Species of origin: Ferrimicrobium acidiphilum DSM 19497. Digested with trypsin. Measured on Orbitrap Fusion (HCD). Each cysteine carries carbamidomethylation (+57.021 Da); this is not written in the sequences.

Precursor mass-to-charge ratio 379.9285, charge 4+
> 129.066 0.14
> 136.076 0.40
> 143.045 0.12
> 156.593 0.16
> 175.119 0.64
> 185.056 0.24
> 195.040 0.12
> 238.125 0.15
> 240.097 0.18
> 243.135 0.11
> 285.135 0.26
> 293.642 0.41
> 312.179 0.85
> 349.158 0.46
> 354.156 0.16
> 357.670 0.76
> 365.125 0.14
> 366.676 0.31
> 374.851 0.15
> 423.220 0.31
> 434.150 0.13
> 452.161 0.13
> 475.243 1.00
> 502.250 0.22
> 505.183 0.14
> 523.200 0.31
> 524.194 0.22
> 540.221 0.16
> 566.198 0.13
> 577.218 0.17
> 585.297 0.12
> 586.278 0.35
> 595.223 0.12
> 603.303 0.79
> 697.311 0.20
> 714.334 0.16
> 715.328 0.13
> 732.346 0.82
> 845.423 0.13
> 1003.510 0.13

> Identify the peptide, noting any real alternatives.
DNFHSAIEQYHR
Estimated probability: 0.99

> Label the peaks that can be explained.
| m/z | ion |
|---|---|
| 136.076 | immonium Y |
| 156.593 | y2^2 |
| 175.119 | y1 |
| 238.125 | y3^2 |
| 243.135 | IE internal |
| 285.135 | FH internal |
| 293.642 | y4-17^2 |
| 312.179 | y2 |
| 357.670 | y5-18^2 |
| 366.676 | y5^2 |
| 423.220 | y6^2 |
| 475.243 | y3 |
| 502.250 | y8^2 |
| 586.278 | y4-17 |
| 603.303 | y4 |
| 714.334 | y5-18 |
| 732.346 | y5 |
| 845.423 | y6 |

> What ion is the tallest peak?
mz=475.243; ion=y3; description=the last 3 residues (YHR), charge 1+

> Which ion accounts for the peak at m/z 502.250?
m/z 502.250 represents y8^2, namely the last 8 residues (SAIEQYHR), charge 2+.

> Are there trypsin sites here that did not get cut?
No missed sites.

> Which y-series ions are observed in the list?
y1, y2, y3, y4, y5, y6 and y8.